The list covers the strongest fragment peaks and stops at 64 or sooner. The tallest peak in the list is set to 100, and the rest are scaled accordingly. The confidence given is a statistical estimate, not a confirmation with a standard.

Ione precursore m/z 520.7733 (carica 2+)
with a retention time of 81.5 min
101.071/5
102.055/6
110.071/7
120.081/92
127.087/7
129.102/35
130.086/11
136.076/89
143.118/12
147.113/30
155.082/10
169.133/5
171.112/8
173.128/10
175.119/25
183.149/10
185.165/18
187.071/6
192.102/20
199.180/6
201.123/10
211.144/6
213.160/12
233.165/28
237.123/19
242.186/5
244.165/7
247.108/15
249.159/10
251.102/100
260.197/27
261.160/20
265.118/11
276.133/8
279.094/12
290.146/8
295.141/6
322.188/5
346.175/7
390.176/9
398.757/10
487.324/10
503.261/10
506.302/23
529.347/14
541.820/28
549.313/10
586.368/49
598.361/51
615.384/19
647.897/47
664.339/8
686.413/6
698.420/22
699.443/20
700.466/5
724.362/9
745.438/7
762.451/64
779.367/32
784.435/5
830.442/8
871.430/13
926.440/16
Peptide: DYFQNILK
Chance of being right: 0.98
Not ruled out: none in contention
PTMs: none | Calculated mass: 1039.5338 Da | Precursor mass error: -1.7 ppm | Backbone bonds with an ion: 5 of 7 | Measured neutral mass: 1039.532 Da | Residues the ladder does not order: D1-Y2, N5-I6
Peak identities: y1 147.113 | y2 260.197 | y4 487.324 | y4^2 244.165 | y5 615.384 | y6 762.451 | b2 279.094 | y1-18 129.102 | y1-17 130.086 | y2-18 242.186 | y5-17 598.361 | a2 251.102 | int(FQ) 276.133 | int(FQN) 390.176 | int(FQNI) 503.261 | Imm-Q 101.071 | Imm-F 120.081 | Imm-Y 136.076

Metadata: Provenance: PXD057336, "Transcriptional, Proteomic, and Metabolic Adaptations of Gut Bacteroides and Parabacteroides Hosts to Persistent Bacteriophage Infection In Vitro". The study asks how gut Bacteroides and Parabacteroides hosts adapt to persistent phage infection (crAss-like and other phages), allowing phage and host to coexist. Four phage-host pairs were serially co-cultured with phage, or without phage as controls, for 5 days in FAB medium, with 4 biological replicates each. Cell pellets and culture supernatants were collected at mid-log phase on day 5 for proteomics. The peptides come from proteins digested with trypsin. Setup: Orbitrap Exploris 480, HCD.